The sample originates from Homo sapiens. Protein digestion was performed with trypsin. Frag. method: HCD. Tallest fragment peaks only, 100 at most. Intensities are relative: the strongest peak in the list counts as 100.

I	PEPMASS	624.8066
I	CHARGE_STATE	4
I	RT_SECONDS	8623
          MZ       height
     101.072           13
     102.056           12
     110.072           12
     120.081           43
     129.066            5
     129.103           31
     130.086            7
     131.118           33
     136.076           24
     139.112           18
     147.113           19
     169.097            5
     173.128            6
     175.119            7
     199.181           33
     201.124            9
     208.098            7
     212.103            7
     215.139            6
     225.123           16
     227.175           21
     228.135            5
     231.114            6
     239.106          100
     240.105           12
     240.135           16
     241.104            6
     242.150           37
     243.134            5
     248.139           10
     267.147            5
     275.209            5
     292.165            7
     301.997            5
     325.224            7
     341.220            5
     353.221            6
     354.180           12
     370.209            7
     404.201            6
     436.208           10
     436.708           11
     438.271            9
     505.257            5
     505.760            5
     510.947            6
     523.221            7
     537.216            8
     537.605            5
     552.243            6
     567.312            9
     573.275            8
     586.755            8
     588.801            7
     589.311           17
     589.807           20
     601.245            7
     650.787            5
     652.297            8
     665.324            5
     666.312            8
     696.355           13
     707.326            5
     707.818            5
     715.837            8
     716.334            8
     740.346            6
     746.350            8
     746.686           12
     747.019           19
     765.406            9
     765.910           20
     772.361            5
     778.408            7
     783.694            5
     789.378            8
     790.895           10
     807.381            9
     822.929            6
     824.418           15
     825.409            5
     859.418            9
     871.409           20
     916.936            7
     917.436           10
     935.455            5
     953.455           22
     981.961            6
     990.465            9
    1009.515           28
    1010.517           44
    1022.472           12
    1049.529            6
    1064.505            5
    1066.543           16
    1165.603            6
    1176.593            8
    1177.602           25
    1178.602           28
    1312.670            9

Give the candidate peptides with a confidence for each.
LQQFFN[+0.9840]HHMFVLEQEEYKK
Estimated confidence: 95%

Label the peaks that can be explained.
101.072 is Q immonium, 102.056 is E immonium, 110.072 is H immonium, 120.081 is F immonium, 129.103 is y1-H2O, 130.086 is y1-NH3, 136.076 is Y immonium, 147.113 is y1, 225.123 is b2-NH3, 242.150 is b2, 275.209 is y2, 370.209 is b3, 404.201 is y6-NH3²⁺, 438.271 is y3, 567.312 is y4, 573.275 is y13³⁺, 666.312 is b10²⁺, 696.355 is y5, 707.326 is b11-NH3²⁺, 715.837 is b11²⁺, 716.334 is b11²⁺ iso1, 790.895 is y12²⁺, 807.381 is y6-NH3, 824.418 is y6, 859.418 is y13²⁺, 916.936 is y14²⁺, 917.436 is y14²⁺ iso1, 935.455 is y7-H2O, 953.455 is y7, 981.961 is y15-NH3²⁺, 990.465 is y15²⁺, 1049.529 is y8-NH3, 1066.543 is y8, 1165.603 is y9, 1312.670 is y10

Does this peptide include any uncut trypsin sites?
Cleavage was missed after K18, for a total of 1.

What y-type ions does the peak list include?
y1, y2, y3, y4, y5, y6, y7, y8, y9, y10, y12, y13, y14 and y15.

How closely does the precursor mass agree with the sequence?
Calculated m/z 624.8059 implies an error of +1.2 ppm.

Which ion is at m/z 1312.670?
Peak m/z 1312.670 -> y10: the last 10 residues (FVLEQEEYKK), charge 1+.